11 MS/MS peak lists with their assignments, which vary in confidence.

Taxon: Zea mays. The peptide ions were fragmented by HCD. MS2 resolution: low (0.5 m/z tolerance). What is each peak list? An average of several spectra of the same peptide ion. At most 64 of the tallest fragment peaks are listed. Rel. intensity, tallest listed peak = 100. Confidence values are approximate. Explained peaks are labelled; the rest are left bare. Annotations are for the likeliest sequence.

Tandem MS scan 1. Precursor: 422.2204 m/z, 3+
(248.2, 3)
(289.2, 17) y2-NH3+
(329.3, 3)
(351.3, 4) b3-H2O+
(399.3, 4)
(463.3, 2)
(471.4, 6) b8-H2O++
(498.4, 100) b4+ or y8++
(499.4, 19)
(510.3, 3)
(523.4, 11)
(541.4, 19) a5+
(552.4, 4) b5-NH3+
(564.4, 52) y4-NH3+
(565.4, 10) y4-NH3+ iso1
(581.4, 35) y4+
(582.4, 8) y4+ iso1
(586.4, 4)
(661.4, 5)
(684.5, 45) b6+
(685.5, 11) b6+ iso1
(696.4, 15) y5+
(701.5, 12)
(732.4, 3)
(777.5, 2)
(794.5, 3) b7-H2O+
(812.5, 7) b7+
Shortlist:
#1 RIVEADQFMR 0.90
Molecular formula: C54H89N17O16S
Bonds covered: 3 of 9
Residues whose order the peaks leave open: R1-A5, F8-R10

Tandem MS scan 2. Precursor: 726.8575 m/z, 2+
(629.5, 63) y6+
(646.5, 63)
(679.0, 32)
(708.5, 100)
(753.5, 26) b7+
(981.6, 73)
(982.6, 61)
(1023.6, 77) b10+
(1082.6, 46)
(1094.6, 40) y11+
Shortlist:
#1 RSDYGSSAAQSPVK 0.90
Molecular formula: C60H97N19O23
Bonds covered: 4 of 13
Residues whose order the peaks leave open: R1-D3, Y4-S7, A9-Q10, S11-K14

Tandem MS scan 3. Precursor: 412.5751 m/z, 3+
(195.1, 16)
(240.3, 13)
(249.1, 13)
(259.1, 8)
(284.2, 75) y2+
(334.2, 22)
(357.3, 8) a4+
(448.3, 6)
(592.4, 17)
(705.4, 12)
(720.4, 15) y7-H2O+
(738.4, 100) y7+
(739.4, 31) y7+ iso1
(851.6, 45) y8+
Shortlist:
#1 SALLLGSNPVHK 0.90
Molecular formula: C55H94N16O16
Bonds covered: 3 of 11
Residues whose order the peaks leave open: S1-L4, G6-V10, H11-K12

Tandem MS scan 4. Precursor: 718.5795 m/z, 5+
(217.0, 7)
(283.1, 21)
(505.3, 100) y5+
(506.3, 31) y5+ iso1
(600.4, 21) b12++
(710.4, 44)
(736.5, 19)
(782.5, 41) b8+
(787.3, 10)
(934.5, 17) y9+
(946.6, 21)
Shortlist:
#1 VARDAVVAFKAALWFWMNSVHGVVPQGFGATTR 0.60
#2 something else 0.40

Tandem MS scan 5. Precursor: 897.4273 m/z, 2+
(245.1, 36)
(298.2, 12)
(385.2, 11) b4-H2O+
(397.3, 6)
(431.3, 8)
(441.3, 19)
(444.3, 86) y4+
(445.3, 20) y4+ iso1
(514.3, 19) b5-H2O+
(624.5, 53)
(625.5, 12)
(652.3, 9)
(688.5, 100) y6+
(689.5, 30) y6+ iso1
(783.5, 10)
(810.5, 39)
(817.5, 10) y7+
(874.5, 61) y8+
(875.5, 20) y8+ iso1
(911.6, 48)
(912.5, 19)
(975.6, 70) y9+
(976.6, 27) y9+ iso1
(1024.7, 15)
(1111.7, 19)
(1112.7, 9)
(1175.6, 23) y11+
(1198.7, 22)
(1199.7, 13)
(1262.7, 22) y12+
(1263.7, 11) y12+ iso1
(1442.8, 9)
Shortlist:
#1 STVDESSLTGEPM(+15.99)PVTK 0.90
Molecular formula: C74H124N18O31S
Bonds covered: 7 of 16
Residues whose order the peaks leave open: S1-E5, S7-L8, P12-M13, P14-K17

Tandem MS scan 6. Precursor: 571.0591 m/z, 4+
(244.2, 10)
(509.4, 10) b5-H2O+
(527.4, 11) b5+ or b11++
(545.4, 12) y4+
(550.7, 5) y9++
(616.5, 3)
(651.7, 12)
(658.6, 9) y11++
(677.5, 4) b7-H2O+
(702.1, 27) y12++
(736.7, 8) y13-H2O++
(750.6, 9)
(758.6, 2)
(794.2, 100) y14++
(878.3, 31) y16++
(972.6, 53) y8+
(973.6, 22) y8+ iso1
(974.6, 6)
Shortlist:
#1 VLVQSPAPSSSQKPNTDIERK 0.90
Molecular formula: C97H165N29O34
Bonds covered: 7 of 20
Residues whose order the peaks leave open: V1-S5, P6-A7, P8-S9, S11-Q12, P14-D17, I18-K21

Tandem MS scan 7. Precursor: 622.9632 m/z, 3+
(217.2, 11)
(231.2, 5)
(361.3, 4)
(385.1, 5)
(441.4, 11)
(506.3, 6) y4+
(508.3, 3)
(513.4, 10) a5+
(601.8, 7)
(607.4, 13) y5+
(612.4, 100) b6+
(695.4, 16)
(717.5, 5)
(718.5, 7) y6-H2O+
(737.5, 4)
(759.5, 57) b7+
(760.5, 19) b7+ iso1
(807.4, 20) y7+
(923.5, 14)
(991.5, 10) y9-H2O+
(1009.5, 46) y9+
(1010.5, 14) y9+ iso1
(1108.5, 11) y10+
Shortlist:
#1 RVDAVAM(+15.99)VSN(+0.98)AETETEK 0.90
Molecular formula: C75H127N21O32S
Bonds covered: 6 of 16
Residues whose order the peaks leave open: R1-A6, S9-N10, A11-E12, E14-K17

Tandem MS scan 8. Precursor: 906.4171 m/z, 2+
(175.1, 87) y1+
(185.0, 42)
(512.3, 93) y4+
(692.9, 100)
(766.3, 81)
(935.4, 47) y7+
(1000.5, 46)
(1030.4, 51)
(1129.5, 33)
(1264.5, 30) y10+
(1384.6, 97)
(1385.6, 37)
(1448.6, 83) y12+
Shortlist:
#1 SIYPSAEEYM(+15.99)IHAER 0.90
Molecular formula: C79H118N20O27S
Bonds covered: 5 of 14
Residues whose order the peaks leave open: S1-Y3, P4-S5, A6-E8, Y9-I11, H12-E14

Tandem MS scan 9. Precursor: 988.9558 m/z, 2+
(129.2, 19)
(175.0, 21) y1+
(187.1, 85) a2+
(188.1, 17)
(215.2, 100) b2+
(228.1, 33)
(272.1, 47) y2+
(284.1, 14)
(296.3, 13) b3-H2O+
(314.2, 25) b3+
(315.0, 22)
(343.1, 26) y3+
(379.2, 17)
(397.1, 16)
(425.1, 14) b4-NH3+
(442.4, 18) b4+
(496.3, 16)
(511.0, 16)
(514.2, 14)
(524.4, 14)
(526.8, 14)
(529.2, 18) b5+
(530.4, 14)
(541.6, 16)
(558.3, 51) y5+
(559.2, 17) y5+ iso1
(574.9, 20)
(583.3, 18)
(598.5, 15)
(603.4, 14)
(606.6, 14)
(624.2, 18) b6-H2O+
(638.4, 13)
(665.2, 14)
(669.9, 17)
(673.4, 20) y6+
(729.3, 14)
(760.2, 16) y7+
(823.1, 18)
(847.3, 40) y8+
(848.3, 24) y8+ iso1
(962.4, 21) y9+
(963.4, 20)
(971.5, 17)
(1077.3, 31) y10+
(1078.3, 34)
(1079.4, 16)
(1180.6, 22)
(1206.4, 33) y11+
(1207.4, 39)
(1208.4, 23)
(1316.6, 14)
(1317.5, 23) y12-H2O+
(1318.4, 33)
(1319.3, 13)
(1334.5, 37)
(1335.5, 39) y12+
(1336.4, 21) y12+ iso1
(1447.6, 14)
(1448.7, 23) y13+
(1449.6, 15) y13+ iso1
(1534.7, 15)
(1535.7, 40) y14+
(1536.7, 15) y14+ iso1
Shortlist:
#1 TLVQSLQ(+0.98)EDDSSDNTAPR 0.95
Molecular formula: C79H129N23O36
Bonds covered: 15 of 17
Residues whose order the peaks leave open: T1-L2, N14-T15

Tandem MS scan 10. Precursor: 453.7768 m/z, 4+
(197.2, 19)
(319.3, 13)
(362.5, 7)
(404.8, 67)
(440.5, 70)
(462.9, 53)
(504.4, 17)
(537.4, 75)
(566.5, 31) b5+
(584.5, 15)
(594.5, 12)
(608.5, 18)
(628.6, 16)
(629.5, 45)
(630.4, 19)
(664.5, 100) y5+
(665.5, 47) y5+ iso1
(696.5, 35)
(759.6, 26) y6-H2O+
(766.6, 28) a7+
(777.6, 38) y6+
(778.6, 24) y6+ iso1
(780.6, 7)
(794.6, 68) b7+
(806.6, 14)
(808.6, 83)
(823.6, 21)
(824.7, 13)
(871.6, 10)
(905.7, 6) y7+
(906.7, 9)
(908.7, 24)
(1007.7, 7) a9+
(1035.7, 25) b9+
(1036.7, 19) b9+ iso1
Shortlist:
#1 RKPLAEVLQLQTIFR 0.90
Molecular formula: C83H142N24O21
Bonds covered: 5 of 14
Residues whose order the peaks leave open: R1-A5, E6-V7, Q11-R15

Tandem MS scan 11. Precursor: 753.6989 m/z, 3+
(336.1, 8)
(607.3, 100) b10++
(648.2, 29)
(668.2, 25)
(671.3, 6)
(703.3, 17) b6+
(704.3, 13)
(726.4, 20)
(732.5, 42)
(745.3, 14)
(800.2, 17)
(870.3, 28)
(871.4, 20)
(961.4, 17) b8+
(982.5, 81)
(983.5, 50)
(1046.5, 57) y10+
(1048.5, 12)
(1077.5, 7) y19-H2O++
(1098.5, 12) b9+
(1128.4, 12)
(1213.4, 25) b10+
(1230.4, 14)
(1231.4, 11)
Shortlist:
#1 SLDHIHEEHDPSAM(+15.99)VSLGLR 0.60
#2 something else 0.40